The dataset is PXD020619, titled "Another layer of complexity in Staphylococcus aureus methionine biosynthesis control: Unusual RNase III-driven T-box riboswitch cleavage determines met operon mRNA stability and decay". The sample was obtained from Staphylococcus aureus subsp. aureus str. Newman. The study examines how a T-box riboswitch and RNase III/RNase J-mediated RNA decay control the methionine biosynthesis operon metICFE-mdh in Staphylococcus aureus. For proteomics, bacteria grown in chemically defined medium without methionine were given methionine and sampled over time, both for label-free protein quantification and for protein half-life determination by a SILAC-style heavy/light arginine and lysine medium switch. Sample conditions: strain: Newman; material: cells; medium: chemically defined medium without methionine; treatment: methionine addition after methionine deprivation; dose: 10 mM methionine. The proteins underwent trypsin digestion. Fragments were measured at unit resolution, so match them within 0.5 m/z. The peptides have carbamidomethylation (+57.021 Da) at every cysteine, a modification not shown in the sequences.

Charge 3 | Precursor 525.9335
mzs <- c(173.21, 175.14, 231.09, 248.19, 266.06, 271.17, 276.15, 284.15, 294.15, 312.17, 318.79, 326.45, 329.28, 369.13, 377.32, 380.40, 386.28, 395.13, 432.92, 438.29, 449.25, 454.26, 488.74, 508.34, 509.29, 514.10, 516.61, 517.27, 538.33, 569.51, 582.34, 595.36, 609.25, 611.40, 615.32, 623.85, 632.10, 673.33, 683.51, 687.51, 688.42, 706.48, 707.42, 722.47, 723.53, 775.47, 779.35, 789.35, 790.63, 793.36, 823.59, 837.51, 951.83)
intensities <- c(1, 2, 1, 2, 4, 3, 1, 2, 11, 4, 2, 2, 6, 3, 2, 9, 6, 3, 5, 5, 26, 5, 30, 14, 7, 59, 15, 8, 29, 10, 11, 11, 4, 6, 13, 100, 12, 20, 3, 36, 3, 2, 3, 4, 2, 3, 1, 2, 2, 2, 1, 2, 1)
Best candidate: ETVGNVTDNKELEK, almost certain
Modifications: none
Chemical formula: C65H110N18O27
Precursor mass error: -0.1 ppm
Cleavages seen: 6 of 13
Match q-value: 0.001
Source protein: UPF0337 protein SAV1625 (SAV1625, Q99TM4)
Position in protein: 16-29
Protein's organism: Staphylococcus aureus
Neutral mass: 1574.779 Da
Order taken from the database: E1-T2, D8-K14
Assigned peaks: 312.17 = b3-H2O | 369.13 = b4-H2O | 438.29 = y7 2+ | 449.25 = y12 3+ | 488.74 = y8 2+ | 538.33 = y9 2+ | 582.34 = b6-H2O | 595.36 = y10 2+ | 623.85 = y11 2+ | 673.33 = y12 2+ | 706.48 = b13-H2O 2+